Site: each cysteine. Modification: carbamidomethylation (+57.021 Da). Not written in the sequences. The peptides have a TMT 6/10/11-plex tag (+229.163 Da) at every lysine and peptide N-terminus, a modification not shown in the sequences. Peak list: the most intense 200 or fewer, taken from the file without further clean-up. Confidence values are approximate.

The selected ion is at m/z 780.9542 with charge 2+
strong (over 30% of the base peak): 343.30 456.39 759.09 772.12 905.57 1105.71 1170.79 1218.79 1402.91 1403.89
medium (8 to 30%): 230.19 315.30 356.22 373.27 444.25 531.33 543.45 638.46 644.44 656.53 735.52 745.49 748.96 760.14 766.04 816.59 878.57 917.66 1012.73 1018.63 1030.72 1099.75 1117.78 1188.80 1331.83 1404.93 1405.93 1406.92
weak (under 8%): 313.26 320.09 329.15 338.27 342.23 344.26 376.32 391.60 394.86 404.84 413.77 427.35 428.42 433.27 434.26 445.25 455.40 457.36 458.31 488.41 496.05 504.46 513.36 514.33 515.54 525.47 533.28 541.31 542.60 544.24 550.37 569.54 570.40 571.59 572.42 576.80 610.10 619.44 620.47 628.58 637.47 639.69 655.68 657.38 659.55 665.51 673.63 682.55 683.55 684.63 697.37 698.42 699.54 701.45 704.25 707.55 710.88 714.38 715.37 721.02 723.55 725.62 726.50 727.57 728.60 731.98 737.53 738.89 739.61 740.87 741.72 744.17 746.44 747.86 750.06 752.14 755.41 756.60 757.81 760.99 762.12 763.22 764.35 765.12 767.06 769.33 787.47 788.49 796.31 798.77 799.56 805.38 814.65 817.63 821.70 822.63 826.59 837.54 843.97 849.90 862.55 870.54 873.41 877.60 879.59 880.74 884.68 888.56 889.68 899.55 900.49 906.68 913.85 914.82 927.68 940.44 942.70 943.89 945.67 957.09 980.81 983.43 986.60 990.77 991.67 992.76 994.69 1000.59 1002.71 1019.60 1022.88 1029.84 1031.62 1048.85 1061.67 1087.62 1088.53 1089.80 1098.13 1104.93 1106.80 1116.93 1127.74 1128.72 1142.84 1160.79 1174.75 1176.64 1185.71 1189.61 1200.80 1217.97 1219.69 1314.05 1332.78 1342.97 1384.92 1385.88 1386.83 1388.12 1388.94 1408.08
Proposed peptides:
1. LLSLCTLSAPTR, secure, 99%
PTMs: only the fixed ones
Molecular formula: C65[13C]4H122N17[15N]O20S
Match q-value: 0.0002
Protein: Protein PRR14L (PRR14L, Q5THK1)
Annotation: {"315.30": "a1", "343.30": "b1", "356.22": "y3-NH3", "373.27": "y3", "427.35": "y4-NH3", "428.42": "a2", "444.25": "y4", "445.25": "y4 isotope", "456.39": "b2", "457.36": "b2 isotope", "513.36": "y5-H2O", "515.54": "a3", "525.47": "b3-H2O", "531.33": "y5", "543.45": "b3", "628.58": "a4", "638.46": "b4-H2O", "644.44": "y6", "656.53": "b4", "657.38": "b4 isotope", "727.57": "y7-H2O", "728.60": "y7-H2O isotope", "745.49": "y7", "746.44": "y7 isotope", "772.12": "parent-H2O 2+", "788.49": "a5", "816.59": "b5", "817.63": "b5 isotope", "899.55": "b6-H2O", "900.49": "b6-H2O isotope", "905.57": "y8", "906.68": "y8 isotope", "917.66": "b6", "1002.71": "a7", "1012.73": "b7-H2O", "1018.63": "y9", "1019.60": "y9 isotope", "1030.72": "b7", "1031.62": "b7 isotope", "1087.62": "y10-H2O", "1088.53": "y10-H2O isotope", "1099.75": "b8-H2O", "1105.71": "y10", "1106.80": "y10 isotope", "1117.78": "b8", "1160.79": "a9", "1170.79": "b9-H2O", "1188.80": "b9", "1189.61": "b9 isotope", "1200.80": "y11-H2O", "1218.79": "y11", "1219.69": "y11 isotope", "1386.83": "b11"}

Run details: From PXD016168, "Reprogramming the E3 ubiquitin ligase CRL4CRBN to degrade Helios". The sample comes from Homo sapiens. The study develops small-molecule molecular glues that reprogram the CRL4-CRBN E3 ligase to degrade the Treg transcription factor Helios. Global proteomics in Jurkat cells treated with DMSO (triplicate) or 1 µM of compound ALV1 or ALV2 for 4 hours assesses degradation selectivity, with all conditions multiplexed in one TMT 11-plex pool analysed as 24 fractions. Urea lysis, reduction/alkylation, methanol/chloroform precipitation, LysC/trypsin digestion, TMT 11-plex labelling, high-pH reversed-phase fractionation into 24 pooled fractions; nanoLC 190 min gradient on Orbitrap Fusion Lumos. Experimental condition: run type: fraction series; strain: Jurkat; material: cells; health: T-cell acute lymphoblastic leukemia cell line; time: 4 hours; tmt channels: vehicle (DMSO) x3, ALV1 1 µM, ALV2 1 µM; fraction: 18. Proteins were digested with trypsin. These are CID spectra acquired on Orbitrap Fusion Lumos. The fragment scans are low resolution (about ±0.5 m/z).